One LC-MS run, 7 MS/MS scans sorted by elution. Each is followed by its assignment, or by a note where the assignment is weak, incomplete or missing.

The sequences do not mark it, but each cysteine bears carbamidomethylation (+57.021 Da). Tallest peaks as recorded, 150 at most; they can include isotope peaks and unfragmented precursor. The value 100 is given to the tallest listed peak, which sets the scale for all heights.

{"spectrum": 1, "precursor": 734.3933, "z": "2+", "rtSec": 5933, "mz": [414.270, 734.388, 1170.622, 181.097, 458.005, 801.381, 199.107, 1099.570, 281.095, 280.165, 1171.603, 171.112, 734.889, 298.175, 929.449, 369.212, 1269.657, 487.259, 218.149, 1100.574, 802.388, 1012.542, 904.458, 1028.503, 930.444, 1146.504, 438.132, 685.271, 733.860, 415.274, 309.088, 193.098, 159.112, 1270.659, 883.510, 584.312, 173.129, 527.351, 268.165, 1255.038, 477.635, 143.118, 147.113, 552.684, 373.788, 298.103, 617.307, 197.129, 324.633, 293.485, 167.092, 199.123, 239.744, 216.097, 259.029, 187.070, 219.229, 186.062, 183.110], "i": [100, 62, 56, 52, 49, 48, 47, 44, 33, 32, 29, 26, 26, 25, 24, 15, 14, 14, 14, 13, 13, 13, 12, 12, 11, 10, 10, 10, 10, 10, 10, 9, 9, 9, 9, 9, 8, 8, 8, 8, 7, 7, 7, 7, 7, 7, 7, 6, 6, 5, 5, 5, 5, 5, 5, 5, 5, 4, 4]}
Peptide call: PTVASQ[Deamidated]NQNLPVAK
ID confidence: 50%
Next best: PTVASQNQ[Deamidated]NLPVAK, probability 15%; PTVASQNQN[Deamidated]LPVAK, probability 15%; PTVASQN[Deamidated]QNLPVAK, probability 15%
Same sequence; the site is what is uncertain.
Organism: Homo sapiens
Matched peaks (first sequence):
y1 147.113
a2 171.112
b2-H2O 181.097
internal PV 197.129
b2 199.107
y2 218.149
internal PVA 268.165
b3-H2O 280.165
b3 298.175
b4 369.212
y4 414.270
y4+i 415.274
y5 527.351
p(2+) 734.388
p(2+)+i 734.889
y9 1012.542
y10 1099.570
y10+i 1100.574
y11 1170.622

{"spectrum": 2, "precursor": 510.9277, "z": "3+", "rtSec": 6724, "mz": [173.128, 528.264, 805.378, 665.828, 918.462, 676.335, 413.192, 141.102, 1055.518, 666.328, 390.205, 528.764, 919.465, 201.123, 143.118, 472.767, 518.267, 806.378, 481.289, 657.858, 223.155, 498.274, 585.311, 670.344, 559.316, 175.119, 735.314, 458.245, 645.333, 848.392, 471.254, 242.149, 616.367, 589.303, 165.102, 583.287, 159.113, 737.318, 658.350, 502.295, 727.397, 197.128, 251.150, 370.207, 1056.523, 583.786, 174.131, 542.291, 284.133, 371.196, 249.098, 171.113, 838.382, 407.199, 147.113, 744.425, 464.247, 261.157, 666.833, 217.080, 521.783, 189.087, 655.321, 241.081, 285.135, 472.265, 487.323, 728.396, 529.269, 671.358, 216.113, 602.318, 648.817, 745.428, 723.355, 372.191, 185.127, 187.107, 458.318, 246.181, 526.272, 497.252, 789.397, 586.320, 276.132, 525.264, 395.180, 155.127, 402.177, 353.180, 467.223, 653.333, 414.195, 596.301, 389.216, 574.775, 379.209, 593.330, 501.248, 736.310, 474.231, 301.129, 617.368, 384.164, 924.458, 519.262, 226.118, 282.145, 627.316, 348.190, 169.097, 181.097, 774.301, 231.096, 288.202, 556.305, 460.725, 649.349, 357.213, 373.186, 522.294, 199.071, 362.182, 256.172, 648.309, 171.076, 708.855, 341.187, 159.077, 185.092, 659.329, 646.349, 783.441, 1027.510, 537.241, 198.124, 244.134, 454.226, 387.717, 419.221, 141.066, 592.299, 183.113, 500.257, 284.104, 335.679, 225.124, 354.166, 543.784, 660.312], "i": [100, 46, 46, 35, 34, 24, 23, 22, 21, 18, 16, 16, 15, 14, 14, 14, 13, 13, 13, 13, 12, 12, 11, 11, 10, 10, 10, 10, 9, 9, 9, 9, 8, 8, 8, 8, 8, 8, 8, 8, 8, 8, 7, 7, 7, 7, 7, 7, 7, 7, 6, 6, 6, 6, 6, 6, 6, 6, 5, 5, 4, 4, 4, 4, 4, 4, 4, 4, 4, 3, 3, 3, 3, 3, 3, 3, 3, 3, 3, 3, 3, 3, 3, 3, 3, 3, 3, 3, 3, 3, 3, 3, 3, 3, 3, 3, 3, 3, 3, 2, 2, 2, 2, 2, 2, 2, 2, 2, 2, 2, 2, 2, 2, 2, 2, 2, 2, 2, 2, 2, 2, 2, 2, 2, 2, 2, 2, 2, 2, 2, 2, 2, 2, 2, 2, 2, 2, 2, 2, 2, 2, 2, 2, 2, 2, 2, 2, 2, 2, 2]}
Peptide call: SIFQHIQ[Deamidated]SAQSQR
ID confidence: 99%
Chemical formula: C65H103N21O22
Monoisotopic mass: 1529.7587 Da
Organism: Homo sapiens
Stretches of unproven order: S1-I2, S11-Q12
Matched peaks:
internal SA-H2O 141.066
internal SA 159.077
a2 173.128
a2+i 174.131
y1 175.119
b2-H2O 183.113
internal Q[Deamidated]S-CO 189.087
internal Q[Deamidated]S-H2O 199.071
b2 201.123
internal Q[Deamidated]S 217.080
internal HI-CO 223.155
internal HI 251.150
internal IF 261.157
internal FQ 276.132
b3 348.190
y3-NH3 373.186
internal QHI 379.209
internal IFQ 389.216
y3 390.205
internal FQH 413.192
internal FQH+i 414.195
internal HIQ[Deamidated]S 467.223
y4-H2O 500.257
y4 518.267
y9-H2O(2+) 519.262
internal IFQH 526.272
y9(2+) 528.264
y9(2+)+i 528.764
y9(2+)+2i 529.269
y10-H2O(2+) 583.287
y10-H2O(2+)+i 583.786
y5 589.303
y10(2+) 592.299
y11(2+) 665.828
y11(2+)+i 666.328
y11(2+)+2i 666.833
y6 676.335
y7 805.378
y7+i 806.378
y8 918.462
y8+i 919.465
b8-H2O 924.458
y9 1055.518
y9+i 1056.523

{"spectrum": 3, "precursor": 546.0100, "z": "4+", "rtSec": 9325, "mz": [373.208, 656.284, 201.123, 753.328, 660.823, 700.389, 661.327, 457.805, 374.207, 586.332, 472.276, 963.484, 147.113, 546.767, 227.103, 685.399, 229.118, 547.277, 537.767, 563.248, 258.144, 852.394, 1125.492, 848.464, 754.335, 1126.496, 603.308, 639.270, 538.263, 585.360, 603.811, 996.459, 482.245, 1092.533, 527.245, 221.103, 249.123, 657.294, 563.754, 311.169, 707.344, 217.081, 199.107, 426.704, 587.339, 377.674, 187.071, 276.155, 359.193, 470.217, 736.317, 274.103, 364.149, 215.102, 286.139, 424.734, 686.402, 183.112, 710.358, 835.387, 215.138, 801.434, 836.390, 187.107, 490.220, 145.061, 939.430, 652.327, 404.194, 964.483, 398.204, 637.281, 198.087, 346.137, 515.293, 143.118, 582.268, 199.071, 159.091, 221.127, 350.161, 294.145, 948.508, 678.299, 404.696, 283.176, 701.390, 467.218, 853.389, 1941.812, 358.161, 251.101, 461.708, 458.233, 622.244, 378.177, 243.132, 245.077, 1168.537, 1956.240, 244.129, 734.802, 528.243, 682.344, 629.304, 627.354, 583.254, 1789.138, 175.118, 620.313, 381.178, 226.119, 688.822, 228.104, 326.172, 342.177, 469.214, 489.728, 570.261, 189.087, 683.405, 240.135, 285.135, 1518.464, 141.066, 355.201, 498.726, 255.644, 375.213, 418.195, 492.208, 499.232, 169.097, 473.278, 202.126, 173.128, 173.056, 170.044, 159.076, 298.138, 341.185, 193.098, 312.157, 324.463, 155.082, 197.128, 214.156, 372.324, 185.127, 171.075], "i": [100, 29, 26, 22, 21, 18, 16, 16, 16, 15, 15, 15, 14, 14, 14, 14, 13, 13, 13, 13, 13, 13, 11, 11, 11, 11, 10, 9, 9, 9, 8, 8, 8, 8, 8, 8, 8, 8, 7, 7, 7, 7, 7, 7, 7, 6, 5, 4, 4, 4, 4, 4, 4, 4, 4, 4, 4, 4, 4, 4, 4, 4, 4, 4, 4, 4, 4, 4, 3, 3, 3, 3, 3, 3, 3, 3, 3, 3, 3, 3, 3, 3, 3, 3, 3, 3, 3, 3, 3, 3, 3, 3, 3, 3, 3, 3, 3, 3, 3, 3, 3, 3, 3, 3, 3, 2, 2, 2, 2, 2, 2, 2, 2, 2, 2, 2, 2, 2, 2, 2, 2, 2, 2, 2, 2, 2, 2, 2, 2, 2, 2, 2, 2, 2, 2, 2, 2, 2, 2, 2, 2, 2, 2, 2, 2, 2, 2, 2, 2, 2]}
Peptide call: [Acetyl]-M[Oxidation]NLSEEVDLEDYVARPDK
ID confidence: 90%
Chemical formula: C92H145N23O36S
Monoisotopic mass: 2179.9943 Da
Organism: Homo sapiens
Stretches of unproven order: M1-E6, P16-D17
Matched peaks:
y1 147.113
y2-H2O 244.129
y3-H2O 341.185
internal EEV 358.161
y3 359.193
y7(2+) 424.734
y8(2+) 482.245
y4 515.293
y9-H2O(2+) 537.767
y9-H2O(2+)+i 538.263
y5 586.332
y5+i 587.339
y10(2+) 603.308
y10(2+)+i 603.811
y11(2+) 660.823
y11(2+)+i 661.327
y6 685.399
y6+i 686.402
y12(2+) 710.358
y7 848.464
y8 963.484
y8+i 964.483
y9 1092.533

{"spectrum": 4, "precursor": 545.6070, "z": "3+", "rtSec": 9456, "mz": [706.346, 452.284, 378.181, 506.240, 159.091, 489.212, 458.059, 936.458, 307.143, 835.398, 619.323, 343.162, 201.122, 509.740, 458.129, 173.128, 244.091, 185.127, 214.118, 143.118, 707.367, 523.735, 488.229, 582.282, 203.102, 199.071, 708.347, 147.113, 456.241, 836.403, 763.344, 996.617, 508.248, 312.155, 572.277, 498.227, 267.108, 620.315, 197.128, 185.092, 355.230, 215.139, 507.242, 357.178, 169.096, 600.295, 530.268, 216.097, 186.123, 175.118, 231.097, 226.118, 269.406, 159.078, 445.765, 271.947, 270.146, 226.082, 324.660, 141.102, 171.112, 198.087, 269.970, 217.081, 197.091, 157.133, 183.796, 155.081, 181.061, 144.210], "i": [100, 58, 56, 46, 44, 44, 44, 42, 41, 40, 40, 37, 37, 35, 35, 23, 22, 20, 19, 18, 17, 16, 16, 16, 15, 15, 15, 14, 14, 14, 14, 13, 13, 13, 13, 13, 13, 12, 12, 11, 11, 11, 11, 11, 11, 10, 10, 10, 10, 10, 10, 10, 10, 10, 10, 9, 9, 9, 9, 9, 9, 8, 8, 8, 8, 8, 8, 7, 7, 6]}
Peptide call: VNQ[Deamidated]IGSVTESLQACK
ID confidence: 45%
Next best: VNQ[Deamidated]IGSVTESIQACK, probability 45%
I/L variants: identical fragment masses.
Matched peaks (first sequence):
internal IG-CO 143.118
y1 147.113
internal IG 171.112
internal VT-CO 173.128
a2 186.123
b2-NH3 197.091
internal ES-H2O 199.071
internal VT 201.122
internal TE-CO 203.102
b2 214.118
internal NQ[Deamidated]-CO 216.097
internal ES 217.081
internal TE 231.097
internal NQ[Deamidated] 244.091
y2 307.143
b3 343.162
internal NQ[Deamidated]I 357.178
y3 378.181
b4 456.241
y4-H2O 488.229
y4-NH3 489.212
y4 506.240
y4+i 507.242
y9-NH3(2+) 509.740
b6-H2O 582.282
b6 600.295
y5 619.323
y6 706.346
y7 835.398
y7+i 836.403
y8 936.458

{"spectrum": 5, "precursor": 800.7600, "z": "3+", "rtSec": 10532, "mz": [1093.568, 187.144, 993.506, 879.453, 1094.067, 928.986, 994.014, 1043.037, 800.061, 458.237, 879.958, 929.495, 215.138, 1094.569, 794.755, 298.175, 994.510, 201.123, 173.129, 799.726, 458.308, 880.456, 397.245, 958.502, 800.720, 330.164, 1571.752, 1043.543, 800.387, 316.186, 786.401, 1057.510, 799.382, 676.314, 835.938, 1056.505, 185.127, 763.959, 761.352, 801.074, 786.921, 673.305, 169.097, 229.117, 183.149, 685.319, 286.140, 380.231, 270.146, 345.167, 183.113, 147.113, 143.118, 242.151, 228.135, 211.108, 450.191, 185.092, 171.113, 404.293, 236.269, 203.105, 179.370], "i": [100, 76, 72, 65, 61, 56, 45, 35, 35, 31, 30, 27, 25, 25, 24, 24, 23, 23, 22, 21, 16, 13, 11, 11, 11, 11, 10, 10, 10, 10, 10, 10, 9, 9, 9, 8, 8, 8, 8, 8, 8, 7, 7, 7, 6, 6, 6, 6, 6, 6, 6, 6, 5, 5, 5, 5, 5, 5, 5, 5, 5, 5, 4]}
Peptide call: TLTVEVSVETIRN[Deamidated]PQQQESLK
ID confidence: 25%
Next best: TLTVEVSVETIRNPQQQ[Deamidated]ESLK, probability 20%; TLTVEVSVETIRNPQQ[Deamidated]QESLK, probability 20%; TLTVEVSVETIRNPQ[Deamidated]QQESLK, probability 20%
Same sequence; the site is what is uncertain.
Organism: Homo sapiens
Matched peaks (first sequence):
y1 147.113
internal TV-CO 173.129
internal TV-H2O 183.113
a2 187.144
internal TV 201.123
internal VE-H2O 211.108
b2 215.138
internal VE 229.117
b3-H2O 298.175
b3 316.186
internal TVE 330.164
b4-H2O 397.245
y13(2+) 786.401
p-H2O(3+) 794.755
y14(2+) 835.938
y15(2+) 879.453
y15(2+)+i 879.958
y15(2+)+2i 880.456
y16(2+) 928.986
y16(2+)+i 929.495
b9 958.502
y17(2+) 993.506
y17(2+)+i 994.014
y17(2+)+2i 994.510
y18(2+) 1043.037
y18(2+)+i 1043.543
y19(2+) 1093.568
y19(2+)+i 1094.067
y19(2+)+2i 1094.569

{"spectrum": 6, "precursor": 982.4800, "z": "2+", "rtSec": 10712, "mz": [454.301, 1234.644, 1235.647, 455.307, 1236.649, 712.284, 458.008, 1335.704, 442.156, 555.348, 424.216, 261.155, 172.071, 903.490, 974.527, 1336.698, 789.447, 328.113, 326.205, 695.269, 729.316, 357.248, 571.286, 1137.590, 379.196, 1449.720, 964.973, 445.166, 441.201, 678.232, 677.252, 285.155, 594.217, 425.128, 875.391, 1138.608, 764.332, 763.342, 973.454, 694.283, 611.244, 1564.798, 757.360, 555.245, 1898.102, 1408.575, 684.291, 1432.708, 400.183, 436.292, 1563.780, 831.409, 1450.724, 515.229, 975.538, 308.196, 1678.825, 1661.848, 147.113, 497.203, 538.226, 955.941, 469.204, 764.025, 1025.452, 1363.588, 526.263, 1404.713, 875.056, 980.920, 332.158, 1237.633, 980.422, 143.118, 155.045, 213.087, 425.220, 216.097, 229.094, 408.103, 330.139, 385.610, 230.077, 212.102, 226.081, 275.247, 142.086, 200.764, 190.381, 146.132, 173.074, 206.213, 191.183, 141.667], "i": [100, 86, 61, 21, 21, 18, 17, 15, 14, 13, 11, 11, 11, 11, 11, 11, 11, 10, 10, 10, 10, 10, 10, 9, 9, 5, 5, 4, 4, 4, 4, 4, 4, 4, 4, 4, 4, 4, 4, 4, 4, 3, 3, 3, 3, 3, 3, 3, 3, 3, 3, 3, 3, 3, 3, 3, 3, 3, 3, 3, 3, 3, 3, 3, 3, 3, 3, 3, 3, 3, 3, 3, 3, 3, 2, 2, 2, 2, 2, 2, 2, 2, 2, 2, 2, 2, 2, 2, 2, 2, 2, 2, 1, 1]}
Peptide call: GNIDNNTPYANSFTPPIK at M+1
ID confidence: 90%
Chemical formula: C87H131N23O29
Monoisotopic mass: 1961.9483 Da
Organism: Homo sapiens
Stretches of unproven order: G1-N2, S12-F13, P16-I17
Matched peaks:
y1 147.113
b2-NH3 155.045
b2 172.071
b2+i 173.074
internal NT 216.097
internal NN 229.094
internal DN 230.077
b3 285.155
internal PPI 308.196
internal NNT 330.139
internal PYA 332.158
y3 357.248
b4 400.183
y4-H2O 436.292
internal DNNT 445.166
y4 454.301
y4+i 455.307
b5-NH3 497.203
y5 555.348
b6-NH3 611.244
b7-NH3 712.284
b7 729.316
y7 789.447
y8 903.490
p-NH3(2+) 973.454
y9 974.527
y9+i 975.538
y10 1137.590
y11 1234.644
y11+i 1235.647
y11+2i 1236.649
y12 1335.704
y12+i 1336.698
y13-NH3 1432.708
y13 1449.720
y13+i 1450.724
y14 1563.780

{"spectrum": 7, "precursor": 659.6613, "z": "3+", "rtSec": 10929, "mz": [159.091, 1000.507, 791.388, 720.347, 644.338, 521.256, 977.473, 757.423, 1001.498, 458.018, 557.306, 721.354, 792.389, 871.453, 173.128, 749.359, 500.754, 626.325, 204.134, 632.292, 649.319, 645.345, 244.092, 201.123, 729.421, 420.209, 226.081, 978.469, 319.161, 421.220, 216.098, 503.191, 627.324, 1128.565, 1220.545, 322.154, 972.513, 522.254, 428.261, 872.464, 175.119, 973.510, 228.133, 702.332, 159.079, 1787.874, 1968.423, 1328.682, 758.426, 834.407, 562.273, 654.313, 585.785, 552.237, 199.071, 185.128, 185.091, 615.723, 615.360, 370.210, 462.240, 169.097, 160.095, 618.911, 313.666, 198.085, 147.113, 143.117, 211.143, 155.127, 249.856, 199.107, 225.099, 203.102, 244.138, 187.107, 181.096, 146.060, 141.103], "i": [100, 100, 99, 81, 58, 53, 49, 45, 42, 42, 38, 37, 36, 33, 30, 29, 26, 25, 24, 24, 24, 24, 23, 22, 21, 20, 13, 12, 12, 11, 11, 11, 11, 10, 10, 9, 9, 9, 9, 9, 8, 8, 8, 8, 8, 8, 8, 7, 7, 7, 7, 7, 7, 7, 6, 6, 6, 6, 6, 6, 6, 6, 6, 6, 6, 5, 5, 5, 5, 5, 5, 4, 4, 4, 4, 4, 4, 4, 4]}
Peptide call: RSALQ[Deamidated]SINEWAAQTTDGK
ID confidence: 99%
Chemical formula: C83H133N25O31
Monoisotopic mass: 1975.9599 Da
Organism: Homo sapiens
Stretches of unproven order: R1-S2, A3-L4
Matched peaks:
y1 147.113
Imm-W 159.091
Imm-W+i 160.095
internal SI-CO 173.128
internal TT-H2O 185.091
internal AL 185.128
y2-NH3 187.107
internal SI 201.123
internal TT 203.102
y2 204.134
internal NE-CO 216.098
internal NE-H2O 226.081
internal IN 228.133
internal NE 244.092
b2 244.138
b6-H2O(2+) 313.666
y3 319.161
b7-H2O(2+) 370.210
y4 420.209
b4 428.261
b9(2+) 500.754
y5 521.256
b5 557.306
b6-H2O 626.325
b6-H2O+i 627.324
y6-NH3 632.292
b6 644.338
b6+i 645.345
y6 649.319
y7-H2O 702.332
y7 720.347
y7+i 721.354
a7 729.421
b7 757.423
b7+i 758.426
y8 791.388
y8+i 792.389
b8 871.453
b8+i 872.464
a9 972.513
a9+i 973.510
y9 977.473
y9+i 978.469
b9 1000.507
y11 1220.545
b12 1328.682

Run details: The biological source of the sample is Homo sapiens. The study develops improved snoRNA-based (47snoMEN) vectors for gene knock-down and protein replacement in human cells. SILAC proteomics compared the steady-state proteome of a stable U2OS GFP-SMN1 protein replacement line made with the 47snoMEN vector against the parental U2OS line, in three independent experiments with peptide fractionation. Conditions of this sample: strain: U2OS; material: whole cell lysate; method: SILAC (light vs heavy arginine), Q Exactive Top10 DDA. The protease used was trypsin. Which fragmentation method? HCD.